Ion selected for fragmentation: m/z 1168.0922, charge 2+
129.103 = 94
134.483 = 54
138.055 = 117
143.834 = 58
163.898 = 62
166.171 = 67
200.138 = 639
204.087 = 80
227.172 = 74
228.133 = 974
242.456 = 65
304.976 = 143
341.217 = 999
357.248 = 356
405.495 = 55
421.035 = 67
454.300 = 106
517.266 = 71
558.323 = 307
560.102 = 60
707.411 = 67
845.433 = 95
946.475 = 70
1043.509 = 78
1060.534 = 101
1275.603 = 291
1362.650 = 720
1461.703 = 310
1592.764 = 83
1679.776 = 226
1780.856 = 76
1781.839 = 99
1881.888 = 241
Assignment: NILITTSMVSSQNTATDSNPLK
Confidence: 99%
PTMs: none
Chemical formula: C97H167N27O37S
Precursor error: -1.6 ppm
Share of listed intensity explained: 85%
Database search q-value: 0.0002
Protein: Transcription initiation factor TFIID subunit 9B (Taf9b, Q6NZA9)
Position in protein: 216-237
Organism: Mus musculus
Neutral mass: 2334.170 Da
Residues whose order the peaks leave open: N1-I2, S11-Q12, A15-D17, S18-N19, P20-K22
Assigned peaks: {"y1-H2O": 129.10, "a2": 200.14, "int IL": 227.17, "b2": 228.13, "b3": 341.22, "y3": 357.25, "b4": 454.30, "y5": 558.32, "y8": 845.43, "y9": 946.48, "y10-NH3": 1043.51, "y10": 1060.53, "y12": 1275.60, "y13": 1362.65, "y14": 1461.70, "y15": 1592.76, "y16": 1679.78, "y17": 1780.86, "y18": 1881.89}

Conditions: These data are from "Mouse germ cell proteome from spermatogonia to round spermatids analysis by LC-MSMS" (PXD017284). Sample from Mus musculus. The protein sample was treated with trypsin for digestion. Measured on Q Exactive HF (HCD).